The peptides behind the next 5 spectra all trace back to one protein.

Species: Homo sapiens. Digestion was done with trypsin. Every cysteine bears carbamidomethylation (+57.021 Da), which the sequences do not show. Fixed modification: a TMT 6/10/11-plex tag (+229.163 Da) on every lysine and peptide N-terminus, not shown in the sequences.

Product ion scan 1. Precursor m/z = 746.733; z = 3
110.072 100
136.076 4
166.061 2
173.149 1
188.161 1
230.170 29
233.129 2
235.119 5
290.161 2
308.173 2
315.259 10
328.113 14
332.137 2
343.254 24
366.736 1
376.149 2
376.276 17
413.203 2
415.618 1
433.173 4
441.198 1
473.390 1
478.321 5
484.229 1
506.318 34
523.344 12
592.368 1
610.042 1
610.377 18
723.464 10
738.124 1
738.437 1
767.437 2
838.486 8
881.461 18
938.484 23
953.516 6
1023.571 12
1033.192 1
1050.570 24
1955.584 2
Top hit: LYPYDGIHPDDLSFK (firm)
Explained peaks: 110.072 = immonium H | 136.076 = immonium Y | 230.170 = whole tag | 235.119 = int. HP | 308.173 = int. GIH | 315.259 = a1 | 328.113 = int. PDD | 343.254 = b1 | 376.149 = int. PYD | 376.276 = y1 | 433.173 = int. PYDG | 441.198 = int. PDDL | 478.321 = a2 | 506.318 = b2 | 523.344 = y2 | 592.368 = y3-H2O | 610.377 = y3 | 723.464 = y4 | 838.486 = y5 | 881.461 = b5 | 938.484 = b6 | 953.516 = y6 | 1050.570 = y7

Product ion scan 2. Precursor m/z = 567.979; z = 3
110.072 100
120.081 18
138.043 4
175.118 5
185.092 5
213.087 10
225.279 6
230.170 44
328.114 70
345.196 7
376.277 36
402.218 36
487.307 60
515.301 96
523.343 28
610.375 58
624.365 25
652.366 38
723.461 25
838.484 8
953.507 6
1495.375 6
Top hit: DGIHPDDLSFK (firm)
Explained peaks: 110.072 = immonium H | 120.081 = immonium F | 185.092 = int. PD-CO | 213.087 = int. PD | 230.170 = whole tag | 328.114 = int. PDD | 345.196 = b1 | 376.277 = y1 | 402.218 = b2 | 487.307 = a3 | 515.301 = b3 | 523.343 = y2 | 610.375 = y3 | 624.365 = a4 | 652.366 = b4 | 723.461 = y4 | 838.484 = y5 | 953.507 = y6

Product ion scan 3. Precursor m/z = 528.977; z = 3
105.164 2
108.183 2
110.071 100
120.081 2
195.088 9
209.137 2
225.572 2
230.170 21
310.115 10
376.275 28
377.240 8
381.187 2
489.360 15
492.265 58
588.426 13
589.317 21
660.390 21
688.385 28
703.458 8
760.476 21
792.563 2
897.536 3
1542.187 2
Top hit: FDPVHGDVIK (firm)
Explained peaks: 110.071 = immonium H | 120.081 = immonium F | 195.088 = int. HG | 230.170 = whole tag | 310.115 = int. HGD | 376.275 = y1 | 377.240 = b1 | 489.360 = y2 | 492.265 = b2 | 588.426 = y3 | 589.317 = b3 | 660.390 = a4 | 688.385 = b4 | 703.458 = y4 | 760.476 = y5 | 897.536 = y6

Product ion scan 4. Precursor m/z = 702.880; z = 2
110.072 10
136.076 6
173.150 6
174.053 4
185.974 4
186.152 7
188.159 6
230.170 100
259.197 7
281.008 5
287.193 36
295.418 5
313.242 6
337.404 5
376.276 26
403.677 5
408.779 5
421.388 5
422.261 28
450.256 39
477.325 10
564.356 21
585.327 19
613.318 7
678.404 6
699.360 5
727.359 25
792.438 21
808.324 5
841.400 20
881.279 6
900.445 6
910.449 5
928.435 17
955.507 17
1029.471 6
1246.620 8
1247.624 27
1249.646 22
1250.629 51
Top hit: GYYNNSTK (firm)
Explained peaks: 136.076 = immonium Y | 230.170 = whole tag | 259.197 = a1 | 287.193 = b1 | 376.276 = y1 | 422.261 = a2 | 450.256 = b2 | 477.325 = y2 | 564.356 = y3 | 585.327 = a3 | 613.318 = b3 | 678.404 = y4 | 727.359 = b4 | 792.438 = y5 | 841.400 = b5 | 900.445 = a6 | 928.435 = b6 | 955.507 = y6 | 1029.471 = b7

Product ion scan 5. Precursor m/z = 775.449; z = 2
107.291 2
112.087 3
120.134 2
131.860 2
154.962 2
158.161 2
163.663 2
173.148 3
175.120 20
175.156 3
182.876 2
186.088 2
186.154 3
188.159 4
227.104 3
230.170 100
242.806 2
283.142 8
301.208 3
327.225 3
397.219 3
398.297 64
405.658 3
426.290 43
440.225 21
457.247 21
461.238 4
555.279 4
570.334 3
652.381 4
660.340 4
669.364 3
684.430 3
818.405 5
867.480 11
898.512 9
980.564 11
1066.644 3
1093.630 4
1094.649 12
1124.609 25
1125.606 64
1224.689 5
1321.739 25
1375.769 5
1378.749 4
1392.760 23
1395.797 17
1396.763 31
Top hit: PVPESQLLPGQR (firm)
Explained peaks: 112.087 = immonium R-NH3 | 175.120 = y1 | 186.088 = int. GQ | 227.104 = int. PE | 230.170 = whole tag | 283.142 = int. PGQ | 327.225 = b1 | 398.297 = a2 | 426.290 = b2 | 440.225 = y4-NH3 | 457.247 = y4 | 555.279 = int. PESQL | 570.334 = y5 | 652.381 = b4 | 867.480 = b6 | 898.512 = y8 | 980.564 = b7 | 1093.630 = b8 | 1124.609 = y10 | 1375.769 = b11

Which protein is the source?
Tyrosine-protein kinase Lyn (LYN, P07948).

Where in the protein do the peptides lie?
PVPESQLLPGQR (44-55), LYPYDGIHPDDLSFK (71-85), DGIHPDDLSFK (75-85), FDPVHGDVIK (172-181), GYYNNSTK (264-271).

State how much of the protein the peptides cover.
Sequence coverage is 9% (45 of 512 residues).